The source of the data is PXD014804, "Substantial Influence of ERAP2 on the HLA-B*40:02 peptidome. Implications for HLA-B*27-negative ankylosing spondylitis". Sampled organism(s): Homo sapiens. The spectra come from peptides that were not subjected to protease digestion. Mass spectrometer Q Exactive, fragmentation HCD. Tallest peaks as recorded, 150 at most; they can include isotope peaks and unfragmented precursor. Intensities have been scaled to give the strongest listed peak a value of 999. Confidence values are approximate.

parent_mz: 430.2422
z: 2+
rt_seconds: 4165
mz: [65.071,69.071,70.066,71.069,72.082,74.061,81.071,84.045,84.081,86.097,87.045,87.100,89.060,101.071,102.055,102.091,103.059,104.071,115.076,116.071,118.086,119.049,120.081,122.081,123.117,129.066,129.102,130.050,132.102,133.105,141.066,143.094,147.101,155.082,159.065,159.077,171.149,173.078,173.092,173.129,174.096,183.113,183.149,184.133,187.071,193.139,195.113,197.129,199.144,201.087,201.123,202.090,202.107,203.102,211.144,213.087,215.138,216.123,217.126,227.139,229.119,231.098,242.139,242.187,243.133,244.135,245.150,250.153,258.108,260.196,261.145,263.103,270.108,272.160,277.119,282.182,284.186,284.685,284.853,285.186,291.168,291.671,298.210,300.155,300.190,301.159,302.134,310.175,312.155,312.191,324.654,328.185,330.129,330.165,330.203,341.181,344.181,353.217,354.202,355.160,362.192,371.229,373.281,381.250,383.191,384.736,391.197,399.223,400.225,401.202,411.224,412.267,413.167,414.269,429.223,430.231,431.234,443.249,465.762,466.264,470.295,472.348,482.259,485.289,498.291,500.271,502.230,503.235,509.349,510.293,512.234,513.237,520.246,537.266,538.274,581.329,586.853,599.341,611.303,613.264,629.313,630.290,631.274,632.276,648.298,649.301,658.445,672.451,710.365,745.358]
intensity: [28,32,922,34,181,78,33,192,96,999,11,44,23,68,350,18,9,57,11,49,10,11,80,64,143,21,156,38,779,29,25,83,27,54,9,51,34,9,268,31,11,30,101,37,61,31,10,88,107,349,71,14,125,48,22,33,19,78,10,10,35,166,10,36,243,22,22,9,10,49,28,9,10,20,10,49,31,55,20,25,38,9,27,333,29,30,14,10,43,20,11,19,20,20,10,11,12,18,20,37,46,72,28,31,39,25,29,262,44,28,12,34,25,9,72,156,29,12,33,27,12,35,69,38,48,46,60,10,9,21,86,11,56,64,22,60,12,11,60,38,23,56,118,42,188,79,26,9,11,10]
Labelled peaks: [(132.102, "y1 +I"), (261.145, "y2 +E"), (362.192, "y3 +T"), (201.087, "b2 +AE"), (300.155, "b3 +V"), (399.223, "b4 +V"), (498.291, "b5 +V"), (599.341, "b6 +T"), (243.133, "y2-H2O"), (344.181, "y3-H2O"), (443.249, "y4-H2O"), (581.329, "b6-H2O"), (710.365, "b7-H2O"), (173.092, "a2"), (272.160, "a3"), (371.229, "a4"), (470.295, "a5"), (282.182, "internal VVT-H2O"), (298.210, "internal VVV"), (300.190, "internal VVT"), (310.175, "internal EVV-H2O"), (312.155, "internal VTE-H2O"), (328.185, "internal EVV"), (330.165, "internal VTE"), (72.082, "Imm-V"), (74.061, "Imm-T"), (84.045, "Imm-E-H2O"), (86.097, "Imm-L/I"), (102.055, "Imm-E"), (87.100, "Imm-L/I isotope"), (103.059, "Imm-E isotope"), (133.105, "y1 isotope"), (174.096, "a2 isotope"), (202.090, "b2 isotope"), (244.135, "y2-H2O isotope"), (301.159, "b3 isotope"), (400.225, "b4 isotope")]
Best candidate: AEVVVTEI
Reliability: 0.98
Other candidates: none found
Error: -0.0 ppm | Explained intensity: 46% | Bonds covered: 6 of 7 | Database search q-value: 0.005 | Protein's organism: Homo sapiens | Precursor neutral mass: 858.470 Da